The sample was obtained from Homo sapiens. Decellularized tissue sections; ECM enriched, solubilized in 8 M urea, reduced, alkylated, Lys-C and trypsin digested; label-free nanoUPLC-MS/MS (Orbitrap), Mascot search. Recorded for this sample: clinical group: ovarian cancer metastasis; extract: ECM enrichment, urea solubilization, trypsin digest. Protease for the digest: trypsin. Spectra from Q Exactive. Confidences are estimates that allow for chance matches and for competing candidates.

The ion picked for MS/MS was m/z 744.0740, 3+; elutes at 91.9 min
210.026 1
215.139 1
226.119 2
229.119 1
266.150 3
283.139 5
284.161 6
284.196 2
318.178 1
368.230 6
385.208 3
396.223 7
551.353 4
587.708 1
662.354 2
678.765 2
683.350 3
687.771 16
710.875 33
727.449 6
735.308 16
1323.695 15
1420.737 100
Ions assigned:
215.139: b2
226.119: internal-PQ
229.119: internal-LD
283.139: internal-PQG
284.161: b3-H2O
318.178: y3
396.223: internal-IPQG
662.354: y12++
683.350: y6
710.875: y13++
1323.695: y12
1420.737: y13
Best candidate: ITSIPQGLPPSLTELHLDGNK
Certainty: 90%
Modifications: none
Chemical formula: C99H164N26O32
Theoretical neutral mass: 2229.2005 Da
Error: -0.1 ppm
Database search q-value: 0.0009
Protein: Decorin (DCN, P07585)
Residues: 212-232
Species: Homo sapiens
Specificity: one end was not made by the enzyme
Residues whose order the peaks leave open: I1-T2, S3-L8, P10-L15, H16-D18, G19-K21